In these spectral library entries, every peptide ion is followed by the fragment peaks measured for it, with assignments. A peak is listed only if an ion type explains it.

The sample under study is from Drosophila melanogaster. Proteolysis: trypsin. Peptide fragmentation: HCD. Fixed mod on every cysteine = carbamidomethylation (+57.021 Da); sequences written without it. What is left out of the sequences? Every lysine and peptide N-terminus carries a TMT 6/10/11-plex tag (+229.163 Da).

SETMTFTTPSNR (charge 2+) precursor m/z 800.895
104.053;10 (Imm-M)
112.087;18 (Imm-R-NH3)
120.081;38 (Imm-F)
158.093;21 (y1-NH3)
175.119;51 (y1)
230.170;100 (tag ion)
272.135;15 (y2-NH3)
289.162;9 (y2)
289.207;19 (a1)
299.135;18 (internal-PSN)
317.202;18 (b1)
359.167;14 (y3-NH3)
418.249;17 (a2)
446.245;27 (b2)
456.220;34 (y4-NH3)
473.247;21 (y4)
519.297;14 (a3)
529.283;8 (b3-H2O)
547.293;41 (b3)
574.294;9 (y5)
650.338;9 (a4)
678.334;42 (b4)
761.371;21 (b5-H2O)
779.382;27 (b5)
898.454;8 (a6)
923.460;9 (y8)
926.451;13 (b6)
Chance of being right: 0.99

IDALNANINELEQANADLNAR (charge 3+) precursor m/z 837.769
112.087;6 (Imm-R-NH3)
158.093;17 (y1-NH3)
175.119;46 (y1)
186.088;30 (internal-NA)
200.140;16 (internal-LN-CO)
201.124;7 (internal-DL-CO)
215.140;14 (internal-EL-CO)
216.099;8 (internal-NE-CO)
226.083;12 (internal-NE-H2O)
228.135;31 (internal-LN)
229.119;8 (internal-DL)
229.130;8 (y2-NH3)
230.171;51 (tag ion)
240.099;15 (internal-EQ-H2O)
243.135;10 (internal-EL)
244.093;28 (internal-NE)
246.157;12 (y2)
258.109;7 (internal-EQ)
300.131;5 (internal-NAN)
301.115;7 (internal-NAD)
315.260;18 (a1)
343.173;7 (y3-NH3)
343.255;21 (b1)
357.178;21 (internal-INE)
360.200;12 (y3)
371.193;8 (internal-LEQ)
458.283;49 (b2)
473.284;73 (y4)
501.325;9 (a3)
529.320;89 (b3)
588.311;17 (y5)
614.408;14 (a4)
641.341;11 (y6-H2O)
642.404;86 (b4)
659.347;14 (y6)
728.452;11 (a5)
756.363;10 (y7-NH3)
756.447;100 (b5)
773.391;36 (y7)
799.489;10 (a6)
827.485;56 (b6)
844.429;44 (y8)
913.530;14 (a7)
924.501;11 (b7-NH3)
941.528;99 (b7)
955.463;14 (y9-NH3)
972.487;35 (y9)
1026.616;6 (a8)
1054.614;15 (b8)
1083.520;8 (y10-H2O)
1101.532;32 (y10)
1214.616;18 (y11)
1215.616;20 (y11 isotope)
1297.697;8 (b10)
1298.703;9 (b10 isotope)
1343.656;6 (y12)
1440.684;5 (y13-NH3)
1457.700;6 (y13)
Chance of being right: 0.99

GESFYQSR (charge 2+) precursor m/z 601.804
112.087;20 (Imm-R-NH3)
120.081;31 (Imm-F)
136.076;100 (Imm-Y)
157.109;3 (y1-H2O)
158.093;40 (y1-NH3)
175.119;62 (y1)
198.088;5 (internal-QS-H2O)
207.113;4 (internal-SF-CO)
216.098;4 (internal-QS)
230.170;38 (tag ion)
235.108;3 (internal-SF)
245.125;16 (y2-NH3)
259.197;3 (a1)
262.151;9 (y2)
287.192;9 (b1)
292.130;16 (internal-YQ)
346.139;3 (internal-ESF-H2O)
361.152;2 (internal-YQS-H2O)
364.151;2 (internal-ESF)
373.183;9 (y3-NH3)
379.162;2 (internal-YQS)
388.241;12 (a2)
390.211;7 (y3)
416.235;19 (b2)
475.272;12 (a3)
485.256;6 (b3-H2O)
503.268;55 (b3)
536.247;5 (y4-NH3)
553.274;10 (y4)
592.802;8 (precursor-H2O 2+)
622.341;48 (a4)
632.325;12 (b4-H2O)
650.336;86 (b4)
700.341;6 (y5)
769.363;4 (y6-H2O)
785.405;30 (a5)
787.376;26 (y6)
813.400;33 (b5)
898.405;3 (y7-H2O)
913.463;6 (a6)
916.416;5 (y7)
941.460;12 (b6)
Chance of being right: 0.99

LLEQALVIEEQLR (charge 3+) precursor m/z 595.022
101.072;24 (Imm-Q)
102.055;13 (Imm-E)
158.093;28 (y1-NH3)
175.119;59 (y1)
185.165;26 (internal-LV-CO)
213.160;9 (internal-LV)
215.139;8 (internal-LE-CO)
230.170;43 (tag ion)
240.098;12 (internal-EQ-H2O)
242.150;8 (internal-QL)
243.134;11 (internal-LE)
258.109;15 (internal-EQ)
271.176;14 (y2-NH3)
315.260;29 (a1)
343.254;73 (b1)
369.141;18 (internal-EEQ-H2O)
387.151;11 (internal-EEQ)
416.262;15 (y3)
428.344;6 (a2)
456.338;79 (b2)
500.236;7 (internal-IEEQ)
527.294;5 (y4-H2O)
545.303;27 (y4)
557.387;11 (a3)
585.381;100 (b3)
656.338;9 (y5-H2O)
674.348;37 (y5)
685.445;23 (a4)
713.440;99 (b4)
756.483;17 (a5)
784.478;69 (b5)
787.433;34 (y6)
886.503;25 (y7)
897.560;9 (b6)
999.582;7 (y8)
Chance of being right: 0.99

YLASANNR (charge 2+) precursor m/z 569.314
112.087;16 (Imm-R-NH3)
136.076;16 (Imm-Y)
158.092;20 (y1-NH3)
175.119;42 (y1)
230.170;100 (tag ion)
255.109;12 (internal-SAN-H2O)
272.136;15 (y2-NH3)
273.119;4 (internal-SAN)
289.162;8 (y2)
365.239;18 (a1)
386.178;8 (y3-NH3)
393.233;44 (b1)
478.323;6 (a2)
506.318;29 (b2)
561.274;7 (y5)
577.355;29 (b3)
632.312;8 (y6)
636.391;5 (a4)
646.377;7 (b4-H2O)
664.387;24 (b4)
717.412;6 (b5-H2O)
735.427;7 (b5)
745.395;9 (y7)
Chance of being right: 0.99

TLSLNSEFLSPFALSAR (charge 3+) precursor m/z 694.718
112.087;3 (Imm-R-NH3)
120.081;100 (Imm-F)
157.098;5 (internal-SP-CO)
157.134;2 (internal-AL-CO)
158.093;7 (y1-NH3)
159.077;2 (internal-SA)
167.082;2 (internal-SP-H2O)
173.129;3 (internal-LS-CO)
175.119;21 (y1)
183.113;2 (internal-LS-H2O)
184.072;8 (internal-NS-H2O)
185.092;4 (internal-SP)
185.129;2 (internal-AL)
189.087;3 (internal-SE-CO)
191.118;2 (internal-FA-CO)
199.072;7 (internal-SE-H2O)
201.124;6 (internal-LS)
202.083;4 (internal-NS)
217.082;7 (internal-SE)
217.134;13 (internal-PF-CO)
219.113;2 (internal-FA)
228.135;3 (internal-LN)
229.130;2 (y2-NH3)
230.171;12 (tag ion)
233.165;7 (internal-FL-CO)
245.129;14 (internal-PF)
246.156;4 (y2)
261.160;3 (internal-FL)
303.224;2 (a1)
314.150;2 (internal-SPF-H2O)
316.166;16 (y3-NH3)
331.218;9 (b1)
332.161;5 (internal-SPF)
333.189;7 (y3)
381.219;4 (y7 2+)
403.198;6 (internal-SPFA)
416.309;3 (a2)
429.247;4 (y4-NH3)
444.303;15 (b2)
446.273;7 (y4)
503.340;3 (a3)
513.325;12 (b3-H2O)
516.283;2 (internal-PFALS)
517.311;14 (y5)
531.336;38 (b3)
616.425;5 (a4)
626.408;5 (b4-H2O)
644.420;29 (b4)
664.380;15 (y6)
730.466;3 (a5)
744.406;3 (y7-NH3)
758.463;25 (b5)
761.432;41 (y7)
817.501;4 (a6)
827.484;11 (b6-H2O)
845.494;14 (b6)
848.464;30 (y8)
946.543;10 (a7)
956.527;5 (b7-H2O)
957.520;6 (b7-NH3)
961.549;15 (y9)
974.538;32 (b7)
1093.614;3 (a8)
1094.615;3 (a8 isotope)
1108.616;6 (y10)
1109.620;7 (y10 isotope)
1121.606;5 (b8)
1122.609;6 (b8 isotope)
Chance of being right: 0.99